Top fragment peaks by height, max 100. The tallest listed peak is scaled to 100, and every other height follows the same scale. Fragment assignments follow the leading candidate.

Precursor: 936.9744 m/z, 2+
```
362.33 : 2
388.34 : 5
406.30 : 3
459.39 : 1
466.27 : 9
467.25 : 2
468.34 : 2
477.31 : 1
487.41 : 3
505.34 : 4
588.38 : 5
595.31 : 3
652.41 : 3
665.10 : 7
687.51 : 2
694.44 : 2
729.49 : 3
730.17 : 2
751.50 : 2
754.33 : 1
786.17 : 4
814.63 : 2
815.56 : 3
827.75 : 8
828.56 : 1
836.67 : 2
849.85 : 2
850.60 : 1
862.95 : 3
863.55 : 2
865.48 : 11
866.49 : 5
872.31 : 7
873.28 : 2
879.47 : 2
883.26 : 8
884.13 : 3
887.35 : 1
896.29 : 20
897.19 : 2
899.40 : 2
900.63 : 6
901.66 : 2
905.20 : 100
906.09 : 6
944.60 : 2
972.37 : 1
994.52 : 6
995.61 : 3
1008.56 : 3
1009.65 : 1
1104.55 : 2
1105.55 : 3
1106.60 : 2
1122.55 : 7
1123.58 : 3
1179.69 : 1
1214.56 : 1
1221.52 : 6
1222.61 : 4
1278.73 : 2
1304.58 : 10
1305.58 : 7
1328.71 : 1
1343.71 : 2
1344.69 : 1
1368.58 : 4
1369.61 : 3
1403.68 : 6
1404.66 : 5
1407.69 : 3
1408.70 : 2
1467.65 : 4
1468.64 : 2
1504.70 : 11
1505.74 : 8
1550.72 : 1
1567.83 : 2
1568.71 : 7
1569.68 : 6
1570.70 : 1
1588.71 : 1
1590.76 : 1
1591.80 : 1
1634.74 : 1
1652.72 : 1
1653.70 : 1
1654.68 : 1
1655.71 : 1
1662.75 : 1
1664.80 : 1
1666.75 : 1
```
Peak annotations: 466.27 [y4+], 595.31 [y5+ +E], 865.48 [y8+ +GNV], 994.52 [y9+ +E], 1122.55 [y10+ +Q], 1221.52 [y11+ +V], 1368.58 [y12+ +M[Oxidation]], 1467.65 [y13+ +V], 406.30 [b1+ +[iTRAQ8plex]-T], 505.34 [b2+ +V], 652.41 [b3+ +M[Oxidation]], 879.47 [b5+ +VQ], 1008.56 [b6+ +E], 1278.73 [b9+ +GNV], 1407.69 [b10+ +E], 1105.55 [y10-NH3+], 487.41 [b2-H2O+], 467.25 [y4+ isotope], 866.49 [y8+ isotope], 995.61 [y9+ isotope], 1009.65 [b6+ isotope], 1106.60 [y10-NH3+ isotope], 1123.58 [y10+ isotope], 1222.61 [y11+ isotope], 1369.61 [y12+ isotope], 1408.70 [b10+ isotope], 1468.64 [y13+ isotope]
Proposed peptide: [iTRAQ8plex]-TVM[Oxidation]VQEGNVEGAYR [secure, 99%]
Molecular formula: C72[13C]7H129N22[15N]O27S
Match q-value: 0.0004
Source protein: Mitochondrial ribosomal protein S21 (Predicted), isoform CRA_a (Mrps21, F7FNX8)
Neutral mass: 1871.934 Da

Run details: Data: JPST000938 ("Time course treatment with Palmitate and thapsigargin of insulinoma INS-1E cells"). Biological source: Rattus rattus. Conditions of this sample: material: INS-1E insulinoma cells; strain: INS-1E. Proteins were proteolysed with trypsin. Setup: LTQ Orbitrap Velos, CID. Fragments were measured at unit resolution, so match them within 0.5 m/z.